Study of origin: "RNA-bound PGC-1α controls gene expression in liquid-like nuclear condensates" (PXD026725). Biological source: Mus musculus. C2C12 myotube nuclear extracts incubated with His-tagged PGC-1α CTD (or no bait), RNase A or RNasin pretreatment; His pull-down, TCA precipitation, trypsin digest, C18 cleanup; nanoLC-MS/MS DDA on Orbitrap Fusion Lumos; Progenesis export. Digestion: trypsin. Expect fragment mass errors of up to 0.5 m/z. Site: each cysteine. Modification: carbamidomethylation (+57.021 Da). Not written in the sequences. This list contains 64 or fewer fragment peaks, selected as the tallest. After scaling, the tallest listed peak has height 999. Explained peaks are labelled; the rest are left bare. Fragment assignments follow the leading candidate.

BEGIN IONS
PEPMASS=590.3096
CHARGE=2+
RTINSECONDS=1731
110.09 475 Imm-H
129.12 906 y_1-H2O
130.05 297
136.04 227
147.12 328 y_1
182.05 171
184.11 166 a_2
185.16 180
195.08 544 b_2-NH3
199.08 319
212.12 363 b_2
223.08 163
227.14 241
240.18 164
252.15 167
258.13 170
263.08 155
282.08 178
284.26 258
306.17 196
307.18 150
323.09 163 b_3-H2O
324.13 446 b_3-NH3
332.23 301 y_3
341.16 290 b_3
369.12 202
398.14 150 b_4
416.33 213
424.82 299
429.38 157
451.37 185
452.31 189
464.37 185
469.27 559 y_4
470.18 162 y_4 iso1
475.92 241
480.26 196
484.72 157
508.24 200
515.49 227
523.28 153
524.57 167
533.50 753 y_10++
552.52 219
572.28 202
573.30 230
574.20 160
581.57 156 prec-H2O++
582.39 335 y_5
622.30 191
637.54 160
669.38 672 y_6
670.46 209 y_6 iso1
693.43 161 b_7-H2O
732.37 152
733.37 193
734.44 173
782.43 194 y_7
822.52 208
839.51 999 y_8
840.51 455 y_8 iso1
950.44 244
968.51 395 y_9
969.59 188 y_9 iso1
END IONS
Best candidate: NPEGLSLHNAK
Estimated confidence: 99%
Mods: none
Monoisotopic mass: 1178.6044 Da
Bond coverage: 9 of 10
Organism: Mus musculus
Observed mass: 1178.605 Da